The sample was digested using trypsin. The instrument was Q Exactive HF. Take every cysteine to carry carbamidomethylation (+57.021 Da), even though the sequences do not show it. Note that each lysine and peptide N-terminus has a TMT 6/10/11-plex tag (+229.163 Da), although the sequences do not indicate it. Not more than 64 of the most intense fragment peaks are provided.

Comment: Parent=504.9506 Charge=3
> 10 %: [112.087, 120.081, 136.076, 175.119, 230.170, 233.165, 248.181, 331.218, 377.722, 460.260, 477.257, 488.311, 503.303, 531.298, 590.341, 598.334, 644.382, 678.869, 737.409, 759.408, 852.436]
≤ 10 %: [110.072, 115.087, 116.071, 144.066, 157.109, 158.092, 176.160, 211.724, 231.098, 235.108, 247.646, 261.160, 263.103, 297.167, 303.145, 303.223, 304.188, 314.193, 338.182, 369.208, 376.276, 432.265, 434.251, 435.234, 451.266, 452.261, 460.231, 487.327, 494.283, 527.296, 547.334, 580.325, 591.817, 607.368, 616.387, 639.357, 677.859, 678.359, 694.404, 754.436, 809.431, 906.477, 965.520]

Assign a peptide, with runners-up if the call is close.
TEALDFLYRR, 99%

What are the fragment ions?
ion	m/z
imm. F	120.081
y(5)++	377.722
y(1)	175.119
b(5)	759.408
b(3)	531.298
b(2)	460.260
intact tag	230.170
y(3)-NH3	477.257
y(4)-NH3	590.341
imm. Y	136.076
int. FL-CO	233.165
imm. R-NH3	112.087
y(5)-NH3	737.409
b(4)	644.382
b(1)	331.218
a(3)	503.303
y(6)-NH3	852.436
y(3)	494.283
y(1)-NH3	158.092
a(2)	432.265
int. DF-CO	235.108
y(4)++	304.188
y(8)++	527.296
y(5)	754.436
b(6)	906.477
y(2)-NH3	314.193
y(4)	607.368
int. FL	261.160
y(1)-H2O	157.109
int. DF	263.103
int. FLYR	580.325
y(5)-NH3++	369.208
y(7)-NH3	965.520
a(4)	616.387
a(1)	303.223
y(9)++	591.817
y(3)++	247.646
y(6)++	435.234